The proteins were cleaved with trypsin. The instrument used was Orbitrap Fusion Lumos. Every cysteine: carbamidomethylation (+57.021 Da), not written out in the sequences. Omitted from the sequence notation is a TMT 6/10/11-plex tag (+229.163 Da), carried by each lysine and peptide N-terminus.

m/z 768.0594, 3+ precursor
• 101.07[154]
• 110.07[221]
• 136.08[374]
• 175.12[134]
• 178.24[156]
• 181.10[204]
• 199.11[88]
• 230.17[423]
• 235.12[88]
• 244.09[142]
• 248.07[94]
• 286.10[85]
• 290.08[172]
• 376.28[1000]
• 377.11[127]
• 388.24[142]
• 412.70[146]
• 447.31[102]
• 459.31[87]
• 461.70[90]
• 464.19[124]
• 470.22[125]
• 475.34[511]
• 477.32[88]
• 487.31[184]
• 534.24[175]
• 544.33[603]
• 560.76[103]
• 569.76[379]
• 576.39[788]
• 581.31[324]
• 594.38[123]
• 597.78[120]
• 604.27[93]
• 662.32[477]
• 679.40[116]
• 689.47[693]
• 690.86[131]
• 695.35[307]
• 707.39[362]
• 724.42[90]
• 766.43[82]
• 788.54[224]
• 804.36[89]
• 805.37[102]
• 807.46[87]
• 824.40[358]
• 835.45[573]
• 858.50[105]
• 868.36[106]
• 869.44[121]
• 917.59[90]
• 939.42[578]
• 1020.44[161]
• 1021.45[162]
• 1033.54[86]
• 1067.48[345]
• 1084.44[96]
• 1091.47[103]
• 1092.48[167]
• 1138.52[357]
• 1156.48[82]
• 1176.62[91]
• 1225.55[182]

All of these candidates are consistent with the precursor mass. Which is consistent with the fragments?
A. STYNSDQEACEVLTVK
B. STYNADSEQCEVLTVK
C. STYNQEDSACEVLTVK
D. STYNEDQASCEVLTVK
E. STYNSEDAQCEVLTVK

Chosen: D (STYNEDQASCEVLTVK).

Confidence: confident
Annotated peaks: y1 376.28, y2 475.34, y3 576.39, y4 689.47, y5 788.54, y6 917.59, b3 581.31, b4 695.35, b5 824.40, b6 939.42, b7 1067.48, b8 1138.52, b9 1225.55, int(NE) 244.09, int(SC) 248.07, int(CE) 290.08, int(SCE) 377.11, immonium Q 101.07, immonium Y 136.08, tag ion 230.17